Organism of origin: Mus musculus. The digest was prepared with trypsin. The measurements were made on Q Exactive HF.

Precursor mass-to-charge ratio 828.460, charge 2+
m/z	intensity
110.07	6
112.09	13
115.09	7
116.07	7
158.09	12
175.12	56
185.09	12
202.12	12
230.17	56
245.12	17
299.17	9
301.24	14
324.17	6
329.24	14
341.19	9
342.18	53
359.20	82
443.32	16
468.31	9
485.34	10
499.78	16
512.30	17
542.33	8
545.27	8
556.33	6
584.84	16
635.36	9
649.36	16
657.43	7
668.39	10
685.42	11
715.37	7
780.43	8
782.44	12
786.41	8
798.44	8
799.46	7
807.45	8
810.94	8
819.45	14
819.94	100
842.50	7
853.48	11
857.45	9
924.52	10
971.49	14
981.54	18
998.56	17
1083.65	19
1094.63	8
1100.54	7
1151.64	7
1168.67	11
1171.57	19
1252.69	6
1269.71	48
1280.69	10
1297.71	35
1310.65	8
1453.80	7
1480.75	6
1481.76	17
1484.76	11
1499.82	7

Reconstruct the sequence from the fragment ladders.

Converting the precursor at m/z 828.460 (2+) to neutral mass gives 1654.905 Da.

y series from the C-terminal end, starting value H2O + H+ (19.018):
y1 175.12: +156.10 = R
y3 359.20: +184.08 = tentatively P + S, order unknown
y(n) 545.27: +186.07 = tentatively W, or A + D, or E + G, order unknown
y(n) 715.37: +170.10 = tentatively A + V, or G + L/I, order unknown
y(n) 786.41: +71.04 = A
y(n) 857.45: +71.04 = A
y(n) 971.49: +114.04 = N
y(n) 1100.54: +129.05 = E
y(n) 1171.57: +71.03 = A
Remainder from the last y ion to MH+: 484.34 = tentatively R + V, after taking off the terminal +229.16, order unknown

Starting from a proton (1.007), the b series reads from the N-terminus:
b1 329.24: +328.23 = V with the terminal +229.16
b2 485.34: +156.10 = R
b4 685.42: +200.08 = tentatively A + E, order unknown
b5 799.46: +114.04 = N
b(n) 998.56: +199.10 = tentatively A + Q, order unknown
b(n) 1168.67: +170.11 = tentatively A + V, or G + L/I, order unknown
b(n) 1297.71: +129.04 = E
Gap between the last b ion and the whole peptide (MH+, less water): 340.19 = an unresolved gap

Between the cleavages of b 998.56 and y 715.37, by the precursor mass: 57.01 = G
Between the cleavages of b 998.56 and y 545.27, by the precursor mass: 113.09 = L/I
Between the cleavages of b 1168.67 and y 545.27, by the precursor mass: 57.02 = G

That gives (tmt)-VRAENAAGLGE<gap 184.08>R; these steps do not settle the rest. L = Leu or Ile.

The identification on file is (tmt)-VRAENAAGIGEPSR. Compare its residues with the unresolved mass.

- PS: calculated 184.085, observed 184.08
The whole peptide comes to 1654.895 Da, against 1654.905 measured.

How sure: very strong
Interpreted peaks: R-NH3 immonium at 112.09; y_1-NH3 at 158.09; y_1 at 175.12; internal-PS at 185.09; cleaved tag at 230.17; y_2-NH3 at 245.12; internal-AGIG at 299.17; a_1 at 301.24; b_1 at 329.24; y_3-H2O at 341.19; y_3-NH3 at 342.18; y_3 at 359.20; b_2-NH3 at 468.31; b_2 at 485.34; b_8++ at 499.78; y_5 at 545.27; b_9++ at 556.33; b_10++ at 584.84; b_11++ at 649.36; a_4 at 657.43; b_4-NH3 at 668.39; b_4 at 685.42; y_7 at 715.37; b_5-NH3 at 782.44; y_8 at 786.41; b_5 at 799.46; prec-H2O++ at 819.45; prec-NH3++ at 819.94; b_6-NH3 at 853.48; y_9 at 857.45; b_7-NH3 at 924.52; y_10 at 971.49; b_8-NH3 at 981.54; b_8 at 998.56; b_9-NH3 at 1094.63; y_11 at 1100.54; b_10-NH3 at 1151.64; b_10 at 1168.67; y_12 at 1171.57; a_11 at 1269.71; b_11-NH3 at 1280.69; b_11 at 1297.71; y_13-NH3 at 1310.65